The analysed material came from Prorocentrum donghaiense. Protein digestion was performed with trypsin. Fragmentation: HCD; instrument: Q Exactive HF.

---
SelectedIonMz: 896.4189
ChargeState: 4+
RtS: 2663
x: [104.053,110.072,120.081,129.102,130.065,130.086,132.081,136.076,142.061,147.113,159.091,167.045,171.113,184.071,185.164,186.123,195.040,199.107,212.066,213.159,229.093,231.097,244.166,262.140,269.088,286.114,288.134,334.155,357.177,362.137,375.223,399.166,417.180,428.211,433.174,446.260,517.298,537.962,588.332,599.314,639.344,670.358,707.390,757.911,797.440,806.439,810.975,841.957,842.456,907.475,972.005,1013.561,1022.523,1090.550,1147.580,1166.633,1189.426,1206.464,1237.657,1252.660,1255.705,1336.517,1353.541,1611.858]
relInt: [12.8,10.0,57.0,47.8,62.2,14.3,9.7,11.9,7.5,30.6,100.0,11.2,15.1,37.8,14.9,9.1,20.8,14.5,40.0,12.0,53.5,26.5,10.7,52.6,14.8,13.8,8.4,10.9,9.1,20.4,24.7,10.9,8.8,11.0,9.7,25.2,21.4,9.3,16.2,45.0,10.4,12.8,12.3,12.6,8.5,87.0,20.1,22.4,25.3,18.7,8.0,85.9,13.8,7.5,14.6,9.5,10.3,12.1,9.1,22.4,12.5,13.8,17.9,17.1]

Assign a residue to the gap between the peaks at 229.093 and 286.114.
The residue matching the gap of 57.021 is glycine (G), residue mass 57.021.

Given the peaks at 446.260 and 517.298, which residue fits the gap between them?
Spacing 71.038 -> alanine (A), residue mass 71.037.

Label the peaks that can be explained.
104.05: imm(M)
110.07: imm(H)
120.08: imm(F)
129.10: y1-H2O+
130.09: y1-NH3+
136.08: imm(Y)
147.11: y1+
159.09: imm(W)
171.11: internal-PT-CO
186.12: internal-GK
199.11: internal-PT
212.07: b2-NH3+
229.09: b2+
231.10: internal-TE
262.14: y2+
269.09: b3-NH3+
286.11: b3+
288.13: internal-WT
334.16: internal-FW
357.18: internal-PTGT
362.14: internal-TEM
375.22: y3+
433.17: internal-TEMA
446.26: y4+
517.30: y5+
537.96: y18+++
588.33: y6+
670.36: y15-NH3++
707.39: y16++
757.91: y17++
797.44: y18-H2O++
806.44: y18++
841.96: y19++
842.46: y19++ isotope
907.48: y20++
972.01: y21++
1013.56: y11+
1022.52: y22++
1206.46: b11+
1255.71: y14+
1336.52: b12-NH3+
1353.54: b12+
1611.86: y18+

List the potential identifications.
NNGGGFYNHNMFWTEMAPTGTGGKPSGALAAAIDK
Confidence: confident, 99%
Could also be: none close

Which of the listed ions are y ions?
y1, y2, y3, y4, y5, y6, y11, y14, y16, y17, y18, y19, y20, y21 and y22.